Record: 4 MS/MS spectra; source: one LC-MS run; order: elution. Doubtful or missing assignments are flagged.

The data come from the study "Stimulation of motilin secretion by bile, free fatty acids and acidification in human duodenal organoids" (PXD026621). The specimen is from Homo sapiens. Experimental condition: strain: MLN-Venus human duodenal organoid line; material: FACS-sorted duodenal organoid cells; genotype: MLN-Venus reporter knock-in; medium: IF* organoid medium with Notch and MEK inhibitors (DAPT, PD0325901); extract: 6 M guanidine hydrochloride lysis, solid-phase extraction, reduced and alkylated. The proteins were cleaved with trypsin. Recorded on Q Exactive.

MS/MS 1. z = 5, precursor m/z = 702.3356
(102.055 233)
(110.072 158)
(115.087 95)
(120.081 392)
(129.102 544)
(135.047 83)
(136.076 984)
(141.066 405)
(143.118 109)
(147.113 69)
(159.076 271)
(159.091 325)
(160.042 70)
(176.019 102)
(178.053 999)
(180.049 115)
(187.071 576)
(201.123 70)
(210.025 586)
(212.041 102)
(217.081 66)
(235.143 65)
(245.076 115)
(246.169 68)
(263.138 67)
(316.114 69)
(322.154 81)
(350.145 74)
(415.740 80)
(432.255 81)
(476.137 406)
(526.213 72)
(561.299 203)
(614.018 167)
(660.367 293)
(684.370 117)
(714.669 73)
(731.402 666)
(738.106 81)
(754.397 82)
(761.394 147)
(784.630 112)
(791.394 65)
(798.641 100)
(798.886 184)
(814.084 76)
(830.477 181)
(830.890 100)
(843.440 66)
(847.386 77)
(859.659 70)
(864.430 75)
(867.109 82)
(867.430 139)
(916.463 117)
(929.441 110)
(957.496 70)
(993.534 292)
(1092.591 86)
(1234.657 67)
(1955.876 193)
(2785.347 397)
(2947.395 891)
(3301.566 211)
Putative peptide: ADEGWYWC[+57.0215]GVKQGHFYGETAAVYVAVEERK isolated at M+2
Reliability: strong, 90%
Peak annotations: 147.11: y1 | 432.26: y3 | 561.30: y4 | 660.37: y5 | 731.40: y6 | 830.48: y7 | 415.74: y7 2+ | 993.53: y8 | 1092.59: y9 | 761.39: y14 2+ | 916.46: y16 2+ | 2947.40: y25 | 187.07: b2 | 316.11: b3 | 129.10: y1-H2O | 3301.57: y28-H2O | 159.08: a2 | 217.08: internal DE-CO | 235.14: internal VY-CO | 245.08: internal DE | 263.14: internal VY | 102.06: imm(E) | 110.07: imm(H) | 120.08: imm(F) | 136.08: imm(Y) | 159.09: imm(W)

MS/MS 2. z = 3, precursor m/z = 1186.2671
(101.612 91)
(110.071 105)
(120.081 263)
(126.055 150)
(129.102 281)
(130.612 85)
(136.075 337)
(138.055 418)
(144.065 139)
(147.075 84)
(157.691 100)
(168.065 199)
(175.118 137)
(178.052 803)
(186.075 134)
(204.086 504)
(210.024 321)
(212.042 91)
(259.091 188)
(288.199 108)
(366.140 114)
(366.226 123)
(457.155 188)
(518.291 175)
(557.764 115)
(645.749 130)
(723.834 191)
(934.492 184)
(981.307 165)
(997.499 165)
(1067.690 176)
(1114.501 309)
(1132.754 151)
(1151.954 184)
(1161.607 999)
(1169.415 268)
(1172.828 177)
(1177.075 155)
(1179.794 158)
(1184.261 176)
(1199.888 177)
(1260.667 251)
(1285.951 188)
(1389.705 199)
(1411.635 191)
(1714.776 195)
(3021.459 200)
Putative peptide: KYWSQQIEESTTVVTTQSAEVGAAETTLTELR
Reliability: weak, 60%
Peak annotations: 175.12: y1 | 288.20: y2 | 518.29: y4 | 1161.61: y11 | 1260.67: y12 | 1389.71: y13 | 934.49: b7 | 3021.46: b28-H2O | 136.08: imm(Y)

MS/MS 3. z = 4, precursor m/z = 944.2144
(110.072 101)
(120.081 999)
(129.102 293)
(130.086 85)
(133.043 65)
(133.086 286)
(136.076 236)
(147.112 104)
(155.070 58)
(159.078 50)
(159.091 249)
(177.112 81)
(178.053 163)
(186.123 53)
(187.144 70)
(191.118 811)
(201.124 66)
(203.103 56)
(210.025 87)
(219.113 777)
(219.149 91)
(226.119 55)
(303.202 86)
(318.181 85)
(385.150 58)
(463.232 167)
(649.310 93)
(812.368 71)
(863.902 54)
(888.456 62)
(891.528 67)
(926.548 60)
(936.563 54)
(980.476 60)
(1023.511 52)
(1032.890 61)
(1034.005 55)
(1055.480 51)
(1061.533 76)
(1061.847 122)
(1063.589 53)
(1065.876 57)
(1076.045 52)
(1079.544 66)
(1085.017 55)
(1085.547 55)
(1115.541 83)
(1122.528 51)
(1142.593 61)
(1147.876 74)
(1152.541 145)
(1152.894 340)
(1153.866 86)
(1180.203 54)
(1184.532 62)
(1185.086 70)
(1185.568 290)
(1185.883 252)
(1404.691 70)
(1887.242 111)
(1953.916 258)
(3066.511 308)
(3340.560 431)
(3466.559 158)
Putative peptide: AFVNC[+57.0215]DENSRLVSLTLNLVTRADEGWYWC[+57.0215]GVK isolated at M+1
Reliability: moderate, 80%
Peak annotations: 147.11: y1 | 303.20: y3 | 463.23: y4 | 649.31: y5 | 812.37: y6 | 1055.48: y8 | 1184.53: y9 | 863.90: y14 2+ | 1953.92: y16 | 1034.01: y17 2+ | 3066.51: y26 | 1152.54: y29 3+ | 1185.57: y30 3+ | 219.11: b2 | 318.18: b3 | 129.10: y1-H2O | 130.09: y1-NH3 | 1115.54: b20-NH3 2+ | 191.12: a2 | 201.12: internal SL | 120.08: imm(F) | 133.04: imm(C(cam)) | 136.08: imm(Y) | 159.09: imm(W)

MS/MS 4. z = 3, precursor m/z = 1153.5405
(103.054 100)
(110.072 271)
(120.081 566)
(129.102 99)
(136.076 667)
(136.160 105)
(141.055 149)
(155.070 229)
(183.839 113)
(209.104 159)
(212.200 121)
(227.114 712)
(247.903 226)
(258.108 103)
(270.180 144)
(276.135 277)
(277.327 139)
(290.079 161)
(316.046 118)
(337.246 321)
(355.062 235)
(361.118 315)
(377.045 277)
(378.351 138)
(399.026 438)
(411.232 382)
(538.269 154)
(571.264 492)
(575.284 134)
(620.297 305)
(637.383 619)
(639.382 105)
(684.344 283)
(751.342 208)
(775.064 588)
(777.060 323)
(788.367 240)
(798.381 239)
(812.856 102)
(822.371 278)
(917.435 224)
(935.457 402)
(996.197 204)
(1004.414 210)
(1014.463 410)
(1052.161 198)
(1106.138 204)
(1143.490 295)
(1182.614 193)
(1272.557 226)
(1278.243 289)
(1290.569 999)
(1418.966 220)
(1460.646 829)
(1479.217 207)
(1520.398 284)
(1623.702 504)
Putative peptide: FQSSAVMALQEAC[+57.0215]EAYLVGLFEDTNLC[+57.0215]AIHA
Reliability: strong, 90%
Peak annotations: 227.11: y2 | 411.23: y4 | 571.26: y5 | 684.34: y6 | 798.38: y7 | 1014.46: y9 | 1143.49: y10 | 1290.57: y11 | 1460.65: y13 | 276.14: b2 | 620.30: b6 | 751.34: b7 | 822.37: b8 | 935.46: b9 | 1623.70: b15 | 209.10: y2-H2O | 1272.56: y11-H2O | 917.44: b9-H2O | 258.11: internal QE | 270.18: internal LVG | 290.08: internal C[+57.0215]E | 361.12: internal EAC[+57.0215] | 110.07: imm(H) | 120.08: imm(F) | 136.08: imm(Y)